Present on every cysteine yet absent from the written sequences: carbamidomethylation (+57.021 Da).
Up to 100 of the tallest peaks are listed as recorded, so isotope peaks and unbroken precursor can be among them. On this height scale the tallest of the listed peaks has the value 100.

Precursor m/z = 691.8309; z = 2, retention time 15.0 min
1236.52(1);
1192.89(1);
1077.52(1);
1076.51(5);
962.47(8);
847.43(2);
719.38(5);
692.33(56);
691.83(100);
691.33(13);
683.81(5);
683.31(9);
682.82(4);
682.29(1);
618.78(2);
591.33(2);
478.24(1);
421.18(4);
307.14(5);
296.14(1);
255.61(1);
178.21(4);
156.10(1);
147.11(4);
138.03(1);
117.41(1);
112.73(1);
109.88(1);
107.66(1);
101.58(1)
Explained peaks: 147.11 -> y1+ | 307.14 -> y2+ | 421.18 -> y3+ | 478.24 -> b4+ | 591.33 -> b5+ | 719.38 -> b6+ | 847.43 -> b7+ | 962.47 -> b8+ | 1076.51 -> b9+ | 1236.52 -> b10+ | 618.78 -> b10++ | 682.82 -> prec-H2O++ | 683.31 -> prec-NH3++ | 691.83 -> prec++ | 683.81 -> prec-NH3++ M+1 | 692.33 -> prec++ M+1 | 1077.52 -> b9+ M+1
Best candidate: RAYSLQQDNCK
ID confidence: confident
Calculated mass: 1381.6408 Da; Error: +4.6 ppm; Explained intensity: 89%; Cleavages seen: 7 of 10

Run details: Experimental condition: run type: standard; material: synthetic tryptic peptide pool. Fragmentation was carried out by HCD, with Orbitrap Fusion ETD as the instrument. The peptides are synthetic standards.